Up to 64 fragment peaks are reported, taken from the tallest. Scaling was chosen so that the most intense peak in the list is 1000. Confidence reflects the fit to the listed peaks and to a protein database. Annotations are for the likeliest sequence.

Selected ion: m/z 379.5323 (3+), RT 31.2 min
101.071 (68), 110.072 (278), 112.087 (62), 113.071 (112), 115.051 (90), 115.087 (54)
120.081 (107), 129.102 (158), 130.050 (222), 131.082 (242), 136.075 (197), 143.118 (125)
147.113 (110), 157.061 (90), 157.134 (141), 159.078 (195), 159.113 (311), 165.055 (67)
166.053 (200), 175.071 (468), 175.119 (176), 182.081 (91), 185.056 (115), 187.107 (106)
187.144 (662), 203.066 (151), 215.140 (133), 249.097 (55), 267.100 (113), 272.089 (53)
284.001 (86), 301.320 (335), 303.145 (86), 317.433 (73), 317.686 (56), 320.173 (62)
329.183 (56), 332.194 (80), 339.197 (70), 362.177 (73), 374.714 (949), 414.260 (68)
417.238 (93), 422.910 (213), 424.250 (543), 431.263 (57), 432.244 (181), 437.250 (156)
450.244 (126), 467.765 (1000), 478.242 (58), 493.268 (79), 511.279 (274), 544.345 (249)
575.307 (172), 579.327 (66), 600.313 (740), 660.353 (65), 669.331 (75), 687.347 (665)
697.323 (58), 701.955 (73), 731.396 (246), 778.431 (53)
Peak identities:
175.119 → y1 +R
450.244 → y3 +FQ
339.197 → y5²⁺ +AR
374.714 → y6²⁺ +A
424.250 → y7²⁺ +V
467.765 → y8²⁺ +S
511.279 → y9²⁺ +S
203.066 → b2 +DS
687.347 → b7
660.353 → y5-NH3
731.396 → y6-NH3
185.056 → b2-H2O
272.089 → b3-H2O
669.331 → b7-H2O
175.071 → a2
159.113 → int(SV-CO)
187.107 → int(SV)
329.183 → int(SVAA)
101.071 → Q immonium
112.087 → R-NH3 immonium
120.081 → F immonium
ID: DSSVAARFQR [0.99]
Theoretical neutral mass: 1135.5734 Da; Precursor error: +1.5 ppm; Bonds covered: 7 of 9; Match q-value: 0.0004; Protein's organism: Mus musculus

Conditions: The biological material was derived from Mus musculus. The sample: strain: C57BL/10J; extract: SDS lysate, MED FASP LysC and trypsin digest. The digestion used trypsin. Spectra from Q Exactive HF, fragmentation method HCD.